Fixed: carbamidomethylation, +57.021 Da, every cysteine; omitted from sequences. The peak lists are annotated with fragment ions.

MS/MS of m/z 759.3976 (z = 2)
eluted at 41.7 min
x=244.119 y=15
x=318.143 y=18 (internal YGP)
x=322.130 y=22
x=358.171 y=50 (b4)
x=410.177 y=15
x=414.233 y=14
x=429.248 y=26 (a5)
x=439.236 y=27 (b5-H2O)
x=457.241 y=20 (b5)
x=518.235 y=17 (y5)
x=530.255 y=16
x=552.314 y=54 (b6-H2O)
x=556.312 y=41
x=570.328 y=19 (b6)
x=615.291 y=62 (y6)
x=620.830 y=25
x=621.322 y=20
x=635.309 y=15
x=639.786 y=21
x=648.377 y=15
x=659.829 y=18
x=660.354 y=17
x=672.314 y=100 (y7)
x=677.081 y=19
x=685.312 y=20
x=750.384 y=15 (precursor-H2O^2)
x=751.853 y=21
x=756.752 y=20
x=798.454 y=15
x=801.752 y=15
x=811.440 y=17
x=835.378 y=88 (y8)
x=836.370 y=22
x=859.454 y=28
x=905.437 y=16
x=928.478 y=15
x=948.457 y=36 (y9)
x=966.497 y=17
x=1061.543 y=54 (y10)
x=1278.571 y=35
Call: SVNGVLLYGPPGCGK
Posterior probability: 0.99
Also possible: none
Mods: only the fixed ones; Calculated mass: 1516.7708 Da; Precursor error: +6.5 ppm; Share of listed intensity explained: 53%; Protein: VCP-like ATPase (NEF87_005018, A0ABY6HYW3); Taxon: Candidatus Lokiarchaeum; Measured neutral mass: 1516.781 Da; Order not shown by the fragments: S1-G4, P11-K15

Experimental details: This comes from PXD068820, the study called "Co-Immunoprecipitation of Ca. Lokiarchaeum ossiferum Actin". The sample is from Candidatus Lokiarchaeum ossiferum. The study asks which proteins interact with the archaeal actin homologue (Lokiactin) in the Asgard archaeon Candidatus Lokiarchaeum ossiferum, as part of work on actin-dependent protrusion dynamics and crawling motility. Formaldehyde-crosslinked enrichment cultures were lysed, and Lokiactin complexes were immunoprecipitated with an anti-Lokiactin antibody, with IgG beads as the negative control, in replicate pull-downs. Sample conditions: material: formaldehyde-crosslinked cell lysate; treatment: IgG beads (control); extract: immunoprecipitation, on-bead digest. Proteins were cut into peptides with trypsin. Recorded on timsTOF HT.